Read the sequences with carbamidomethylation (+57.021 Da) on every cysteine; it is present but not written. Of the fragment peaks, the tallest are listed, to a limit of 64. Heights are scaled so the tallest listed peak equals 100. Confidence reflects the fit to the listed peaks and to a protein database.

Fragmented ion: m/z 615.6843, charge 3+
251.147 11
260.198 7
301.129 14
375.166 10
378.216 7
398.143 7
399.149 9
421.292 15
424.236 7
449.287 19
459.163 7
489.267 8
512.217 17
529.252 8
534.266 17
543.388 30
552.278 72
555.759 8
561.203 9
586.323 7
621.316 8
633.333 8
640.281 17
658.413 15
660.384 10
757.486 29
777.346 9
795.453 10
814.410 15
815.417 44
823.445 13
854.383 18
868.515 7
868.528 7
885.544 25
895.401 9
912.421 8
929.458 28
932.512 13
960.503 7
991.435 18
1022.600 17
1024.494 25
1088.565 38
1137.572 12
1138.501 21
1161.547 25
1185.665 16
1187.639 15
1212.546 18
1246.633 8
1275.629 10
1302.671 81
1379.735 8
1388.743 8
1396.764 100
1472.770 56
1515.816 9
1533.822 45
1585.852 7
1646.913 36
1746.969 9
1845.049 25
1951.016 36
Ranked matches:
1) VVLHPNYHQVDIGLIK (prob. 99%)
Theoretical neutral mass: 1844.0309 Da
Intensity explained: 56%
Cleavages seen: 11 of 15
Source protein: Haptoglobin-related protein (HPR, P00739)
Position in protein: 178-193
Protein's organism: Homo sapiens
Marked peaks:
- y12, 1396.76
- b11, 1302.67
- b13, 1472.77
- y13, 1533.82
- b9, 1088.57
- y14, 1646.91
- y5, 543.39
- y7, 757.49
- prec, 1845.05
- y8, 885.54
- b4, 449.29
- internal-PNYHQ, 640.28
- y9, 1022.60
- y10, 1185.67
- b10, 1187.64
- y6, 658.41
- a4, 421.29
- internal-YH, 301.13
- b7, 823.45
- a8, 932.51
- a7, 795.45
- internal-PNY, 375.17
- b6, 660.38
- y13-H2O, 1515.82
- y12-NH3, 1379.74
- b14, 1585.85
- y8-NH3, 868.52
- b8, 960.50
- y2, 260.20

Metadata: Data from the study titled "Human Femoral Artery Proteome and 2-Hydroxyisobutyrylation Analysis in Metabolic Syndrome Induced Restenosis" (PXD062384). The biological material was derived from Homo sapiens. Digest: trypsin. The experiment used timsTOF Pro as its mass spectrometer. These are deconvoluted peaks, so an ion of higher charge, the precursor included, can appear at its 1+ m/z.